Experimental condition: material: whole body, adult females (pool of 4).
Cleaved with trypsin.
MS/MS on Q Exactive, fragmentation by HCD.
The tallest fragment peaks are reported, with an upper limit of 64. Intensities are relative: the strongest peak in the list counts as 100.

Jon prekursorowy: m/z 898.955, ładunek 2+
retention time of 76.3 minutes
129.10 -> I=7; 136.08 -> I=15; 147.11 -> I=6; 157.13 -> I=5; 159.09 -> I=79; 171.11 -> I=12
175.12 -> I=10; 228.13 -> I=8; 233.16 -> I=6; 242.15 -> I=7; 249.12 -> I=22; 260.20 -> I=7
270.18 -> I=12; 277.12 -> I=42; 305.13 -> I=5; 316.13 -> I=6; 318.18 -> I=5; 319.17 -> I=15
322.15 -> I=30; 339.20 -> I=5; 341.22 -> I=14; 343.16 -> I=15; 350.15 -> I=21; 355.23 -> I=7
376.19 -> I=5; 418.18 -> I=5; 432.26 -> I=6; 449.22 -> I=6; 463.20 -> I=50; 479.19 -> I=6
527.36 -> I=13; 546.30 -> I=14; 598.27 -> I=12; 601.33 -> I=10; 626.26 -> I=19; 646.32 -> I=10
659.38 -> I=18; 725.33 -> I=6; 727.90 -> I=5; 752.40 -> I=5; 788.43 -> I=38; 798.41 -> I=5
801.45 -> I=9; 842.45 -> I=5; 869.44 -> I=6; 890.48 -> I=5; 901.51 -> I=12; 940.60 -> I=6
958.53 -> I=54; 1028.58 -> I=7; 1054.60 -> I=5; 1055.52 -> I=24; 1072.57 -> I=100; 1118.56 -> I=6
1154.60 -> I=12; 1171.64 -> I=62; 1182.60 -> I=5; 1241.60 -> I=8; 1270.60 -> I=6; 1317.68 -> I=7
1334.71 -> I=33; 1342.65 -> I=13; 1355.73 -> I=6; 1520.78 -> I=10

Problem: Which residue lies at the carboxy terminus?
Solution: Arginine, written R.

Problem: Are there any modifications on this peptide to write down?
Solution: None to report.

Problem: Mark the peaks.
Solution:
mz,ion
136.08,imm. Y
159.09,imm. W
171.11,int GI
175.12,y1
228.13,int LN
249.12,a2
277.12,b2
316.13,int EW
319.17,y3
322.15,int WY-CO
341.22,int LNL
350.15,int WY
432.26,y4
449.22,int WYV
463.20,b3
479.19,int EWY
546.30,y5
598.27,a4
626.26,b4
659.38,y6
725.33,b5
788.43,y7
901.51,y8
958.53,y9
1072.57,y10
1171.64,y11
1317.68,y12-NH3
1334.71,y12
1520.78,y13

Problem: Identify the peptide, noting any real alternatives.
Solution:
1) FEWYVNGIELNLGSR [0.99]

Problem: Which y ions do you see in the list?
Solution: y1, y3, y4, y5, y6, y7, y8, y9, y10, y11, y12 and y13.

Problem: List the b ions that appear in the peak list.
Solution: b2, b3, b4 and b5.

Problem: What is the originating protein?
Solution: Titin (PSYICH_LOCUS13344, A0A9P0D1M7), residues 2503 to 2517.

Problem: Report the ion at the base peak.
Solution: m/z 1072.57: y10, the last 10 residues (NGIELNLGSR), charge 1+.